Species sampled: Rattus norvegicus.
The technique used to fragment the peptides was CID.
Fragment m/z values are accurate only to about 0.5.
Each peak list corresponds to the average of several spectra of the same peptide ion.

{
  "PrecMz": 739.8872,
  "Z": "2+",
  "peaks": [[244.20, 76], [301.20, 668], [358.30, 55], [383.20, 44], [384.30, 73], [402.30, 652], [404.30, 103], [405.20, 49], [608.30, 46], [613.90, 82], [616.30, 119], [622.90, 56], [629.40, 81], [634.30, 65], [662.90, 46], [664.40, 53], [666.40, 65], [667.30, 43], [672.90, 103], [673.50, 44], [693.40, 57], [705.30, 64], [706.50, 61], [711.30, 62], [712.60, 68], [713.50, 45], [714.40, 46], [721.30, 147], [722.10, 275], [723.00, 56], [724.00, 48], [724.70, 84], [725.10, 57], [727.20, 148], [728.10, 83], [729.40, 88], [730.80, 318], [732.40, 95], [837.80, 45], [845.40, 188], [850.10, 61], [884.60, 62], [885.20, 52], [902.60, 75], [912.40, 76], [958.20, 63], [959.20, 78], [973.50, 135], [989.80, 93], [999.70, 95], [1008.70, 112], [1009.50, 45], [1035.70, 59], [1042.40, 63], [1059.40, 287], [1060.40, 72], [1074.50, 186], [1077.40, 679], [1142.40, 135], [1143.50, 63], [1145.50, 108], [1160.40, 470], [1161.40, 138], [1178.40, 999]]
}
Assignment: FSVATQICNITPGK [very high]
Modifications: none
Formula: C65H107N17O20S
Explained intensity: 64%
Ions assigned: 301.20 is y3 | 384.30 is y4-H2O | 402.30 is y4 | 613.90 is y12-H2O(2+) | 616.30 is b6-H2O | 622.90 is y12(2+) | 629.40 is y6 | 634.30 is b6 | 666.40 is y13(2+) | 714.40 is y7-H2O | 729.40 is b7-H2O | 730.80 is precursor-H2O(2+) | 732.40 is y7 | 845.40 is y8 | 973.50 is y9 | 1059.40 is b10-H2O | 1074.50 is y10 | 1077.40 is b10 | 1145.50 is y11 | 1160.40 is b11-H2O | 1161.40 is b11-H2O iso1 | 1178.40 is b11